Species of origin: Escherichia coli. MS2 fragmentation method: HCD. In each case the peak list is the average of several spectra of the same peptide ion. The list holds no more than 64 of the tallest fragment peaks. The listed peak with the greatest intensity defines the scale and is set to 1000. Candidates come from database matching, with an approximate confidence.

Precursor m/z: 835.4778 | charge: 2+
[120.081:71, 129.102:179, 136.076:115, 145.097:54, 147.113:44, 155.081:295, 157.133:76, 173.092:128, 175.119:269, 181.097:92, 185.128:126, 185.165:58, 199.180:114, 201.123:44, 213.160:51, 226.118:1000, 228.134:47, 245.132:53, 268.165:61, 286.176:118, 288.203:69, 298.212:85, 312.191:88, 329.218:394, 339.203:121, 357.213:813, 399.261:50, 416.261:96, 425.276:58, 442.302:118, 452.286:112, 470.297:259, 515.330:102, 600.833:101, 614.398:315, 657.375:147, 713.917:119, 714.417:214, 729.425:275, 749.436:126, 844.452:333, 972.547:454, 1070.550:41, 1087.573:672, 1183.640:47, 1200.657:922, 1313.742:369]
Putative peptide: ATALILDKDDVVQLR
How sure: 0.99
Formula: C73H128N20O24; Calculated mass: 1668.9410 Da; Matched intensity: 88%; Protein: Multidrug resistance protein MdtE (mdtE, P37636); Organism: Escherichia coli; Residues whose order the peaks leave open: A1-T2
Peak labels: a2 (145.097), b2-18 (155.081), internal-AL-28 (157.133), b2 (173.092), y1 (175.119), internal-AL (185.128), b3-18 (226.118), internal-VQ (228.134), internal-TAL-18 (268.165), internal-TAL (286.176), y2 (288.203), internal-ALI (298.212), a4 (329.218), b4-18 (339.203), b4 (357.213), internal-TALI (399.261), y3 (416.261), a5 (442.302), b5-18 (452.286), b5 (470.297), y4 (515.330), y10^2 (600.833), y5 (614.398), y11^2 (657.375), y12^2 (713.917), y6 (729.425), y13^2 (749.436), y7 (844.452), y8 (972.547), y9-17 (1070.550), y9 (1087.573), y10-17 (1183.640), y10 (1200.657), y11 (1313.742)